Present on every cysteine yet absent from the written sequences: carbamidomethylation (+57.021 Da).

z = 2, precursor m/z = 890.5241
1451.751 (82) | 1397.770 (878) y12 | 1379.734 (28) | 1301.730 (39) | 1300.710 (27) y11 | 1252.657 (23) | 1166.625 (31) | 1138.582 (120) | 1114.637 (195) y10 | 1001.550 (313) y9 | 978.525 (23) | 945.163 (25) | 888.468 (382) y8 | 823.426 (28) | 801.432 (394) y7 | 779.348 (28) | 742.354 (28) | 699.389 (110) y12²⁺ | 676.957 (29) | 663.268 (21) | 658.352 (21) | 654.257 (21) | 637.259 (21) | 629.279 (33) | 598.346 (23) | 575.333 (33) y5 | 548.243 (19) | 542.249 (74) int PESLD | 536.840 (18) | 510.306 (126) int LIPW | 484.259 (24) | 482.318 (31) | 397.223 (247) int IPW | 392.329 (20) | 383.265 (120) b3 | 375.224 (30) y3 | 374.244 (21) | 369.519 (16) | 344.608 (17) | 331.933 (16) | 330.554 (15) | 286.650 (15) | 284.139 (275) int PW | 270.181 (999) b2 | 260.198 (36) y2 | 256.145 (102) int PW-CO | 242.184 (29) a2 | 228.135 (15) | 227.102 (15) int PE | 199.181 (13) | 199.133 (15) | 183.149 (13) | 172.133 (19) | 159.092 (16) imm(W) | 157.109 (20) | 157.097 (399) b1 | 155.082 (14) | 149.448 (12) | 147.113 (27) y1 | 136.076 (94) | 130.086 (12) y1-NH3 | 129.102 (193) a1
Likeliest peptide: (+43.01)-ILIPWLLSPESLDIK (0.90)
Precursor mass error: +8.7 ppm; Intensity explained: 83%; Backbone bonds with an ion: 12 of 14; Source protein: Atlastin-1 (ATL1, Q8WXF7); Position in protein: 299-313; Precursor neutral mass: 1779.034 Da; Residues the ladder does not order: P9-E10, S11-L12

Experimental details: Taxonomy: Homo sapiens. Sample details: strain: U2OS; treatment: hydroxyurea; time: 24 h; extract: His10-SUMO-2 conjugate purification (denaturing). Proteins were proteolysed with trypsin. The fragments were produced by HCD.